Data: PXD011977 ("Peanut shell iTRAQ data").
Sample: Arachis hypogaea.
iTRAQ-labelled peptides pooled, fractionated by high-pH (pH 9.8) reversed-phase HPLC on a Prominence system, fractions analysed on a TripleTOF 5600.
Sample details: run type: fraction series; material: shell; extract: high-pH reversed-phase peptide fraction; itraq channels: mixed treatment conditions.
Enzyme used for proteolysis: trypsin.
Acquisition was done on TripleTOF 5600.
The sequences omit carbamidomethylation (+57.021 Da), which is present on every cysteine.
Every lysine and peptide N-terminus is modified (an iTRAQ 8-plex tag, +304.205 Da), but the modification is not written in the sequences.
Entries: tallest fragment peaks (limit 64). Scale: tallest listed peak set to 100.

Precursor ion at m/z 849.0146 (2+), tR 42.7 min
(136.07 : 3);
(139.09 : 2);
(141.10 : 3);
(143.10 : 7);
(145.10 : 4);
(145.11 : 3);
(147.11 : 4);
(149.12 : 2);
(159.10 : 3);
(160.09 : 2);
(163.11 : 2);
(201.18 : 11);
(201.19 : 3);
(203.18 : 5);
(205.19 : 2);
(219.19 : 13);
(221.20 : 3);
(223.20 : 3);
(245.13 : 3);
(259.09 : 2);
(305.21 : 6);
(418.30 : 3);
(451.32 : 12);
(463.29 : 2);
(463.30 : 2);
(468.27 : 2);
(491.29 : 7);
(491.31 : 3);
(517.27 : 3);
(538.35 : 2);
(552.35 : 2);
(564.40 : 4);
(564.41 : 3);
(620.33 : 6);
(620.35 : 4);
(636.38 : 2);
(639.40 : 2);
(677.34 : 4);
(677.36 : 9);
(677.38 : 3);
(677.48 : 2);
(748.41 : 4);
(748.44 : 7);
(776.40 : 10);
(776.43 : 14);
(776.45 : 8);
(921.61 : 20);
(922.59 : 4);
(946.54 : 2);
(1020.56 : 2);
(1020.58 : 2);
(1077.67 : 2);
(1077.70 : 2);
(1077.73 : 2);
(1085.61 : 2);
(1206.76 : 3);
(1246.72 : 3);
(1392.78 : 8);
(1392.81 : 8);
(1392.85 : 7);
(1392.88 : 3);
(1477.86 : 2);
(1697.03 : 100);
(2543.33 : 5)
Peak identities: 451.32 y1, 564.40 y2, 677.48 y3, 921.61 y5, 1077.70 y7, 1206.76 y8, 491.29 b1, 620.33 b2, 677.36 b3, 776.43 b4, 1020.56 b6, 1246.72 b8, 463.30 a1, 748.44 a4, 1697.03 precursor, 305.21 whole tag
Putative peptide: WEGVPFILK
Certainty: leaning
Not ruled out: WEGVPFIIK - doubtful
These differ only by I and L, which have the same mass.